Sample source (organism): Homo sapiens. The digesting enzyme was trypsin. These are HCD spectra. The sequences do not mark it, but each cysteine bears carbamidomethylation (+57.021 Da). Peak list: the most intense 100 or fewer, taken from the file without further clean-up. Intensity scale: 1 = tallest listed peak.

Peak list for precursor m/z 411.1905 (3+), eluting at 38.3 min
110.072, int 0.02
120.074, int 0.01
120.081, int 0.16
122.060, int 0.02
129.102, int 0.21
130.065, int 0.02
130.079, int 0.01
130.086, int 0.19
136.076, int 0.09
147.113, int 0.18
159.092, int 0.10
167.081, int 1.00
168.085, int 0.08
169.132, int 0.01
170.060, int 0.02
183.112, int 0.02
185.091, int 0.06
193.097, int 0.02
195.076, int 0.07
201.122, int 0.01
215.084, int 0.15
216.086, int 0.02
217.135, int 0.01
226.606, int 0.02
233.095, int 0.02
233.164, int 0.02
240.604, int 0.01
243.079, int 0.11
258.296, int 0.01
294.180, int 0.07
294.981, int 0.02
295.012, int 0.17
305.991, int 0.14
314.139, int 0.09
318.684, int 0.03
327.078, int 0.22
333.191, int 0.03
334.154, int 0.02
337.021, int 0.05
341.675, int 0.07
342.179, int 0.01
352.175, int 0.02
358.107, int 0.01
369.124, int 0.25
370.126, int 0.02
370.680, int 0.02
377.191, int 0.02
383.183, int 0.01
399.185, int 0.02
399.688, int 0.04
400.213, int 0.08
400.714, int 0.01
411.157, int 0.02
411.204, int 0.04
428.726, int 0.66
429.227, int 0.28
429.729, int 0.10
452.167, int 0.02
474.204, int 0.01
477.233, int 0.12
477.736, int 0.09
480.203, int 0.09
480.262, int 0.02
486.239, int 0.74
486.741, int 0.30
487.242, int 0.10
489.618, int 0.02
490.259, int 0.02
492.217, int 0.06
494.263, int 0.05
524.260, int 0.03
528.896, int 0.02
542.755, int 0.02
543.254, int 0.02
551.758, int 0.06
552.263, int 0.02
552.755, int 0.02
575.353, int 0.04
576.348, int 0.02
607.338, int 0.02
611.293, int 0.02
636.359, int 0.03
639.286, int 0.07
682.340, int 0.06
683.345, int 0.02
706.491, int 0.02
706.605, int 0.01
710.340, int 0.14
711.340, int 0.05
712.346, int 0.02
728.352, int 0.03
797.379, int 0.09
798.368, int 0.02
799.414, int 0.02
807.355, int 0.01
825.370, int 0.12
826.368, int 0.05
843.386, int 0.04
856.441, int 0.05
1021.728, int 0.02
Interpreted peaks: 120.081 -> F immonium | 129.102 -> y1-H2O | 130.086 -> y1-NH3 | 136.076 -> Y immonium | 147.113 -> y1 | 159.092 -> W immonium | 233.095 -> a2 | 243.079 -> b2-H2O | 318.684 -> y4²⁺ | 333.191 -> y2 | 334.154 -> internal FW | 358.107 -> b3-H2O | 377.191 -> internal GYR | 400.213 -> y5²⁺ | 400.714 -> y5²⁺ isotope | 428.726 -> y6²⁺ | 429.227 -> y6²⁺ isotope | 429.729 -> y6²⁺ 2nd isotope | 477.233 -> y7-H2O²⁺ | 477.736 -> y7-H2O²⁺ isotope | 480.262 -> y3 | 486.239 -> y7²⁺ | 486.741 -> y7²⁺ isotope | 487.242 -> y7²⁺ 2nd isotope | 492.217 -> internal DGYR | 524.260 -> internal GYRF | 542.755 -> y8-H2O²⁺ | 543.254 -> y8-H2O²⁺ isotope | 551.758 -> y8²⁺ | 552.263 -> y8²⁺ isotope | 636.359 -> y4 | 799.414 -> y5 | 856.441 -> y6
Possible sequences:
1. EMDGYRFWK: 99%
Chemical formula: C57H78N14O15S
Calculated monoisotopic mass: 1230.5492 Da
Precursor mass error: +0.4 ppm
Intensity explained: 50%
Observed mass: 1230.550 Da
Order not shown by the fragments: none